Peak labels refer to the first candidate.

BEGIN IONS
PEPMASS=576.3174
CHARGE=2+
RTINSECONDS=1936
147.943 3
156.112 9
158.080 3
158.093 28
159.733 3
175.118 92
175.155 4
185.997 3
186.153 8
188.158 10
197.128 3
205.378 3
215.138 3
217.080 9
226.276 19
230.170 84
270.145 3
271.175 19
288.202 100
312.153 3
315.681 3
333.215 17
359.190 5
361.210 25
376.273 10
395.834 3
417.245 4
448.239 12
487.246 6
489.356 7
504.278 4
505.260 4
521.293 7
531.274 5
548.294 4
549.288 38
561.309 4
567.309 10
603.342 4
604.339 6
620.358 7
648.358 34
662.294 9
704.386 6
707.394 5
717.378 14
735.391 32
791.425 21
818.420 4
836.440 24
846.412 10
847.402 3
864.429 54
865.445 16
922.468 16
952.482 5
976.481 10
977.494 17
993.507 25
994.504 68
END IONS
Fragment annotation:
y1-NH3 158.093
y1 175.118
int. SE 217.080
intact tag 230.170
y2-NH3 271.175
y2 288.202
a1 333.215
b1 361.210
y3 417.245
b2 448.239
y4-NH3 487.246
y4 504.278
a3 521.293
b3-H2O 531.274
b3 549.288
p-H2O^2 567.309
y5 603.342
a4 620.358
b4 648.358
y6 704.386
a5 707.394
b5-H2O 717.378
b5 735.391
y7 791.425
a6 836.440
b6-H2O 846.412
b6 864.429
Top candidate: (+229.16)-MSTVSELR [99%]
Formula: C45[13C]4H87N12[15N]O16S
Calculated monoisotopic mass: 1150.6219 Da
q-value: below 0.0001
Protein: Kinesin-like protein KIF2C (KIF2C, Q99661)
Neutral mass: 1150.620 Da

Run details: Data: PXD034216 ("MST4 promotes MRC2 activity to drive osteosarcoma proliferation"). Species of origin: Homo sapiens. Digest: trypsin. Acquired on Orbitrap Fusion with HCD.